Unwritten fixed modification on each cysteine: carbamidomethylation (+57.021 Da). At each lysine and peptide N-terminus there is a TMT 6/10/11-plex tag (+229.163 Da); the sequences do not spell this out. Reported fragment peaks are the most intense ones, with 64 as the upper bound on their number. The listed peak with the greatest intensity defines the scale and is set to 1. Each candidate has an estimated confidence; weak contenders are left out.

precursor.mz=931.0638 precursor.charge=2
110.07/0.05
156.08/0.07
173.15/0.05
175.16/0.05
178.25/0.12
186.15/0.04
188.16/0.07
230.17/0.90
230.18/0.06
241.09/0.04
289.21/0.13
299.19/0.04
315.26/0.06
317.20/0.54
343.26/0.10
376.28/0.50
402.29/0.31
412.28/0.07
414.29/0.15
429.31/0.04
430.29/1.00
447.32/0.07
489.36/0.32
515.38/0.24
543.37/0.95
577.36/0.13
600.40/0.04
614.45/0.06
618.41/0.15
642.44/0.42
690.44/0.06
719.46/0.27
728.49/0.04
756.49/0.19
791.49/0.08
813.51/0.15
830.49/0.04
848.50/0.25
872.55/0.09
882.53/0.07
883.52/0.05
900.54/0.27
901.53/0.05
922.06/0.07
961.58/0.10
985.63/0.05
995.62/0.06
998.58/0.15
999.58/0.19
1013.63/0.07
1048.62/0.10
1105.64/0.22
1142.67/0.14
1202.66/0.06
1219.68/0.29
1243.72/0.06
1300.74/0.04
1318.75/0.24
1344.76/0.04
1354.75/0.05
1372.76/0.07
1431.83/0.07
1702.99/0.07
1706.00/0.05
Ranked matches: {"SLIVNGSIETELK": "99%"}
Elemental formula: C77[13C]8H147N17[15N]2O26
Monoisotopic mass: 1860.0974 Da
Precursor mass error: +8.4 ppm
Intensity explained: 83%
Cleavages seen: 12 of 12
Protein match: DUF177 domain-containing protein (Dhaf_3825, B8FRT1)
Protein positions: 52-64
Measured neutral mass: 1860.113 Da
Marked peaks:
ion	m/z
b2	430.29
b3	543.37
tag ion	230.17
b1	317.20
y1	376.28
b4	642.44
y2	489.36
a2	402.29
y9	1219.68
b7	900.54
y4	719.46
y5	848.50
a3	515.38
y10	1318.75
y8	1105.64
b5	756.49
y3	618.41
b6	813.51
b9	1142.67
a1	289.21
y7	1048.62
y6	961.58
a7	872.55
y11	1431.83
b8	1013.63
b2-H2O	412.28
prec-H2O++	922.06
b11	1372.76
b7-H2O	882.53
y9-NH3	1202.66
b10	1243.72
a4	614.45
b8-H2O	995.62
a8	985.63
b11-H2O	1354.75
b7-NH3	883.52
y5-H2O	830.49
y10-H2O	1300.74
a5	728.49
y3-H2O	600.40
a11	1344.76

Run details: Biological source: Desulfitobacterium hafniense DCB-2. The digesting enzyme was trypsin. Spectra were acquired by HCD fragmentation; the instrument was Orbitrap Fusion Lumos.